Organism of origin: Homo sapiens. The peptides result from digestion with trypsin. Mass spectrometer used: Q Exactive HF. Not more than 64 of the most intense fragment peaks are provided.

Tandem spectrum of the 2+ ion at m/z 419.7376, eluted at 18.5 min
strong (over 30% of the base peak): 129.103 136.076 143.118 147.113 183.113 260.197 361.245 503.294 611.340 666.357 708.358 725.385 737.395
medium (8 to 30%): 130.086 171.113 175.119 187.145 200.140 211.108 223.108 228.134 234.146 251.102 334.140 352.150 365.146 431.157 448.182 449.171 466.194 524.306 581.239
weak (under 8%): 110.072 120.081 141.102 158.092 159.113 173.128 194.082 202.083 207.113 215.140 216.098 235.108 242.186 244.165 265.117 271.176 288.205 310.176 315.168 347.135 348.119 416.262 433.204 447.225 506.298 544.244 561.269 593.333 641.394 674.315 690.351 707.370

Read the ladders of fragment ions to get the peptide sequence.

With a charge of 2+, the precursor at m/z 419.7376 amounts to 837.461 Da as a neutral molecule.

y fragments, read from the C-terminus, starting with one water and one proton (19.018):
y1 147.113: +128.095 = K
y2 260.197: +113.084 = L/I
y3 361.245: +101.048 = T
y4 524.306: +163.061 = Y
y5 611.340: +87.034 = S
y6 725.385: +114.045 = N
The gap from the last y ion to the whole peptide (MH+) is 113.08, which corresponds to L/I

b ions read from the N-terminal end; the starting point is a proton (1.007):
b2 228.134: +227.127 = possibly A + R, or L/I + N, or Q + V
b3 315.168: +87.034 = S

The sequence assigned to this spectrum is LNSYTIK, and its computed mass is 837.460 Da. The mass differences alone cannot distinguish L from I.

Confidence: confident
What each peak is:
mz,ion
129.103,y1-H2O
130.086,y1-NH3
136.076,Imm-Y
147.113,y1
187.145,internal-TI-CO
200.140,a2
202.083,internal-NS
211.108,b2-NH3
215.140,internal-TI
223.108,internal-SY-CO
228.134,b2
242.186,y2-H2O
251.102,internal-SY
260.197,y2
265.117,internal-YT
315.168,b3
334.140,internal-SYT-H2O
347.135,internal-NSY-H2O
352.150,internal-SYT
361.245,y3
365.146,internal-NSY
466.194,internal-NSYT
506.298,y4-H2O
524.306,y4
561.269,b5-H2O
593.333,y5-H2O
611.340,y5
707.370,y6-H2O
708.358,y6-NH3
725.385,y6